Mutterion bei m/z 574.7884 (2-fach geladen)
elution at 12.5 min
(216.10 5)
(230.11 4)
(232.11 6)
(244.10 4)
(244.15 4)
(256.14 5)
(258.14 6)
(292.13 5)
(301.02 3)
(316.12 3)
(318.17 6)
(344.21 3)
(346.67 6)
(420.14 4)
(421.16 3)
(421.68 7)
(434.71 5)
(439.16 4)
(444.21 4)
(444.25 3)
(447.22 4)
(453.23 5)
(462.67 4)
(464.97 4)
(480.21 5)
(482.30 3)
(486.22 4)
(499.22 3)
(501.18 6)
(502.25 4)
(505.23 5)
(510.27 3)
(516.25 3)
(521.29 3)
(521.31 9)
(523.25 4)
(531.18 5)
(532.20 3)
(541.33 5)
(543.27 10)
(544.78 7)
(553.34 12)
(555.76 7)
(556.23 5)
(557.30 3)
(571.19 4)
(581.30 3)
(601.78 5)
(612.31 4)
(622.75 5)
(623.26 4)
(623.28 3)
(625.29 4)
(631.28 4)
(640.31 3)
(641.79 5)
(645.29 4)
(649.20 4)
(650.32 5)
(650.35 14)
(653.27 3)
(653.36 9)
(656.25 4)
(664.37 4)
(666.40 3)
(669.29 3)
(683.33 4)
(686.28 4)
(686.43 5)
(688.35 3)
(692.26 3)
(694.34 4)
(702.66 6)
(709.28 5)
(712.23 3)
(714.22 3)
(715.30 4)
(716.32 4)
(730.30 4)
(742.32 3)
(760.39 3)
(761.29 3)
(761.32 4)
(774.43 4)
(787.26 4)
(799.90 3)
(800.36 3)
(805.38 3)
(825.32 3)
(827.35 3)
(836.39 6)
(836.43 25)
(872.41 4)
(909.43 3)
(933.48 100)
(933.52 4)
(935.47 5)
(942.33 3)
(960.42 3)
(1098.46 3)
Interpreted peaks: {"521.31": "y5", "650.35": "y6", "836.43": "y7", "933.48": "y8", "216.10": "b2", "499.22": "b4", "742.32": "b7", "640.31": "internal-PWEGGL"}
Top hit: (cam)-GTPWEGGLFK
Conf.: more likely than not, 65%
Observed mass: 1147.562 Da

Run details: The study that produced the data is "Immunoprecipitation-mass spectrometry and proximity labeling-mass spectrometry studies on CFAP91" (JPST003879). The sample under study is from Mus musculus. The proteins had been digested by trypsin.